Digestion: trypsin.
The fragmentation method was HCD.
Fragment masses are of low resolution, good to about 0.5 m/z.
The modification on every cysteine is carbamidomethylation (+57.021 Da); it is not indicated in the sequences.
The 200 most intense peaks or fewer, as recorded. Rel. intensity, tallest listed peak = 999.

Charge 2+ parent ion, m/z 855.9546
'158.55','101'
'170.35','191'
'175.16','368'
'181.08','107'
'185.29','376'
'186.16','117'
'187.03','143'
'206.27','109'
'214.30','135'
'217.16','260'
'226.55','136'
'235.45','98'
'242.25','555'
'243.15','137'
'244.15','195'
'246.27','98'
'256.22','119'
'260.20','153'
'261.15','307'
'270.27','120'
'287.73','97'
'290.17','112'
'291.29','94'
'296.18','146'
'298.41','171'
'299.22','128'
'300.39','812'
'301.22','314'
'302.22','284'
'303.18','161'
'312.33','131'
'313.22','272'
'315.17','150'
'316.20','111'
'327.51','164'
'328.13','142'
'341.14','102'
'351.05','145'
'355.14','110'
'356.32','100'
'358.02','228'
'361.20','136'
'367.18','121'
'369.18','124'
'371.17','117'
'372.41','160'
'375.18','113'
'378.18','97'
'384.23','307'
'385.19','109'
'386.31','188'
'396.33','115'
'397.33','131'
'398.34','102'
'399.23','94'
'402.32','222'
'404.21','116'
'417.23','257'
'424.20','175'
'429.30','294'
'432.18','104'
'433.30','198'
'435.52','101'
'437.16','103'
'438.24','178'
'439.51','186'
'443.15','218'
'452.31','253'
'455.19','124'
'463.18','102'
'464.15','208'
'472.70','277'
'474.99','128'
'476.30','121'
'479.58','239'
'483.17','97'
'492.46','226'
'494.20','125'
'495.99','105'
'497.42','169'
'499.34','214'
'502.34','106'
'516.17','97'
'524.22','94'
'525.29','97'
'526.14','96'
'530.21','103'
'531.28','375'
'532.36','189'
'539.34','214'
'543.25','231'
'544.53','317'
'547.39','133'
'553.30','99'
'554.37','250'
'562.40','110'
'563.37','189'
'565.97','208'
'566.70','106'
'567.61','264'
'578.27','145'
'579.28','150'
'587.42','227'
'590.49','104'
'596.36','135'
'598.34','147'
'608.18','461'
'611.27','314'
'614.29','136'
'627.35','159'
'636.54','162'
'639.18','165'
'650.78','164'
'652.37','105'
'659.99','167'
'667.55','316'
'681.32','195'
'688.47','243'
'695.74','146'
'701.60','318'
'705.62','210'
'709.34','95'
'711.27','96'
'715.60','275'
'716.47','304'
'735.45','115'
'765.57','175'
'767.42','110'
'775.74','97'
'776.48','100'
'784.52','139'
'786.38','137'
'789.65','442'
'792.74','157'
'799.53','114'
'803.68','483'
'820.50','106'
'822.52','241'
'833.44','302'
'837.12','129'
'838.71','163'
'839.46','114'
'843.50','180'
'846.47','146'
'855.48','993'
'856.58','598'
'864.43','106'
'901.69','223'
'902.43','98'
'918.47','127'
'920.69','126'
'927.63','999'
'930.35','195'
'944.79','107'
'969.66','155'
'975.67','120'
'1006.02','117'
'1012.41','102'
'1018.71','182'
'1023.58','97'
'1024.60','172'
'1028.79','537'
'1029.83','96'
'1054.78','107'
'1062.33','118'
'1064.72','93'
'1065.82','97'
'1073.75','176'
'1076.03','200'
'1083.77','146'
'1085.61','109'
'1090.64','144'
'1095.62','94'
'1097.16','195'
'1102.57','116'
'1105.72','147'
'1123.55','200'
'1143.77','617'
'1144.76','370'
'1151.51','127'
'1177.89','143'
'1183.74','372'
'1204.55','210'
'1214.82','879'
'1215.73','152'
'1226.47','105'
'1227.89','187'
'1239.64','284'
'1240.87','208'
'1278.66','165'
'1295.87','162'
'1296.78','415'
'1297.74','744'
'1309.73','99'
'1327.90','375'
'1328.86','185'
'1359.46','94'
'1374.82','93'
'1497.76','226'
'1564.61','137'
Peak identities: 175.16 = y1, 479.58 = b5-H2O, 497.42 = b5, 531.28 = y4, 608.18 = y11++, 701.60 = y6, 784.52 = b8, 927.63 = y8, 1028.79 = y9, 1029.83 = y9 13C, 1143.77 = y10, 1144.76 = y10 13C, 1214.82 = y11, 1215.73 = y11 13C, 1327.90 = y12, 1328.86 = y12 13C
Best hit: AALQLADTPEGLNLER [0.99]
PTMs: none
Monoisotopic mass: 1709.8948 Da
Precursor mass error: -0.1 ppm
Explained intensity: 16%
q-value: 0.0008
Source protein: Uncharacterized protein (DR_1744, Q9RTL6)
Organism: Deinococcus radiodurans
Order taken from the database: A1-Q4, P9-E10, G11-L12, N13-E15